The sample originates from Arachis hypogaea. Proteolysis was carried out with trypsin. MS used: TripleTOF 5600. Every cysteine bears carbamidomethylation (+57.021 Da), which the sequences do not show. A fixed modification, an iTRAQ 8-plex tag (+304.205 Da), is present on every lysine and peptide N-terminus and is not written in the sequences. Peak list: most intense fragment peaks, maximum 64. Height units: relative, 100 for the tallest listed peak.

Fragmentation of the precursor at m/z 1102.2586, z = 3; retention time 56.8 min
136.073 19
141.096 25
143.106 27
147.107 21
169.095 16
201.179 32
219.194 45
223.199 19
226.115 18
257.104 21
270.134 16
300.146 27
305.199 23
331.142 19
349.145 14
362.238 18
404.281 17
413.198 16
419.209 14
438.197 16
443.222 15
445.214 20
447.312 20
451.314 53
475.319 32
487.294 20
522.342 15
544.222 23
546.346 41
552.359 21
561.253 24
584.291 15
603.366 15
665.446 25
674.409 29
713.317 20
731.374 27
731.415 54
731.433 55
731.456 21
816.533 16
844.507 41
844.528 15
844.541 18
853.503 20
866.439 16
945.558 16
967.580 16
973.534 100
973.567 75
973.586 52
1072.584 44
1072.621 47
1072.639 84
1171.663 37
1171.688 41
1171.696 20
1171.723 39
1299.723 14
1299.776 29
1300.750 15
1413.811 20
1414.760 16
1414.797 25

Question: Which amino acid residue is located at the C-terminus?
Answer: Lysine [K].

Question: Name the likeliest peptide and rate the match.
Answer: GLAGAGLEVVQYGLASTPAMFNSTLTK
ID confidence: 0.99

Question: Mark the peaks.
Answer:
451.314: y1 +K
552.359: y2 +T
665.446: y3 +L
967.580: y6 +NST
362.238: b1 +G
475.319: b2 +L
546.346: b3 +A
603.366: b4 +G
674.409: b5 +A
731.433: b6 +G
844.528: b7 +L
973.567: b8 +E
1072.639: b9 +V
1171.696: b10 +V
1299.776: b11 +Q
136.073: immonium Y